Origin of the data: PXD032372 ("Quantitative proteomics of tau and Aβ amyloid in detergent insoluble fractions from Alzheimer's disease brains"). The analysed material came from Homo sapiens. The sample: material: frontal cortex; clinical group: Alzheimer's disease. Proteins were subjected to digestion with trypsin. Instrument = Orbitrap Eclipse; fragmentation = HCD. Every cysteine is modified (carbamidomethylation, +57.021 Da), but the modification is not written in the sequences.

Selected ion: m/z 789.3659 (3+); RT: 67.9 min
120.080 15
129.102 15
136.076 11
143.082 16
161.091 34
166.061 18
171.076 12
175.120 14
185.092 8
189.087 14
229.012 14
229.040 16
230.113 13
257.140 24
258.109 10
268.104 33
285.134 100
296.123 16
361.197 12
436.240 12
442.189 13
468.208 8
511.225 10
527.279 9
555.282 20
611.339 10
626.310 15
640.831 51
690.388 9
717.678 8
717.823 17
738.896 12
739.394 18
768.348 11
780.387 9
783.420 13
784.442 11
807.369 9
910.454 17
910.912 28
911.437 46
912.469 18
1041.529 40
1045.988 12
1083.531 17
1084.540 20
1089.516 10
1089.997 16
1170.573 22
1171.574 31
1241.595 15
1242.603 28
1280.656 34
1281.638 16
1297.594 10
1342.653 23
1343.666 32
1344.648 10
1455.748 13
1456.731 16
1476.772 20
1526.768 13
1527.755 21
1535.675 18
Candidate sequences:
  TSSGNVWVTHEEMETLETSTK: 90%
Formula: C99H156N26O39S | Monoisotopic mass: 2365.0744 Da | Mass error: +0.6 ppm | Share of listed intensity explained: 17% | Backbone bonds with an ion: 7 of 20 | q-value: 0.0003 | Source protein: Liprin-alpha-4 (PPFIA4, O75335) | Position in protein: 906-926 | Order not shown by the fragments: T1-S2, G4-V6, W7-V8, E11-E17, T18-K21
Peak assignments: 129.10 y1-H2O+, 161.09 a2+, 171.08 b2-H2O+, 189.09 b2+, 258.11 b3-H2O+, 436.24 y4+, 717.82 y12++, 768.35 y13++, 910.91 y15++, 1045.99 y18++, 1089.52 y19++, 1297.59 y11+, 1535.68 y13+
Likely co-fragmented peptide: FHPSEQLALTASGDQTAHIWR, charge 3, m/z 789.06; its peaks: 175.12 y1+, 285.13 b2+, 361.20 y2+, 611.34 y4+, 1083.53 y9+, 1241.60 y11+, 1342.65 y12+, 1526.77 y14+